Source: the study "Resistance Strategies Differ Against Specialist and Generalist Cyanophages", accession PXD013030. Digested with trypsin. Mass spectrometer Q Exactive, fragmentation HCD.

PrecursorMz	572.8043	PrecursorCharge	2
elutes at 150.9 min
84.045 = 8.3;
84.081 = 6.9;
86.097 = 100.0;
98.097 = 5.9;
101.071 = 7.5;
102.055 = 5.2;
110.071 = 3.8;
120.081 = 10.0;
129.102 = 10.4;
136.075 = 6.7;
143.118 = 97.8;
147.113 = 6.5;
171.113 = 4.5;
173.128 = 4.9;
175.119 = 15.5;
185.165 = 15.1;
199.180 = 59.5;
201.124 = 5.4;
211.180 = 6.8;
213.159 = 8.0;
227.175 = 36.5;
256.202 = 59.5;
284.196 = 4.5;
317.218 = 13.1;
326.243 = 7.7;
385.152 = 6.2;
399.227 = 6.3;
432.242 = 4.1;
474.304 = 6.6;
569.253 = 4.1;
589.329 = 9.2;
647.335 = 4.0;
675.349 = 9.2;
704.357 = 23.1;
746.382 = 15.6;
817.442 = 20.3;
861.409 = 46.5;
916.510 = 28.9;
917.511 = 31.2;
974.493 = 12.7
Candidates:
#1 (cam)-LLDAGWDGLK | highly likely
PTMs: carbamidomethylation on the N-terminus | Calculated monoisotopic mass: 1143.5924 Da | Mass error: +1.4 ppm | Explained intensity: 54% | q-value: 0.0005 | Measured neutral mass: 1143.594 Da | Order taken from the database: G5-W6, G8-L9
Fragment ions:
84.081: Imm-K-NH3
86.097: Imm-L/I
129.102: y1-H2O
143.118: a1
147.113: y1
171.113: b1
256.202: a2
284.196: b2
317.218: y3
399.227: b3
432.242: y4
675.349: y6
746.382: y7
861.409: y8
974.493: y9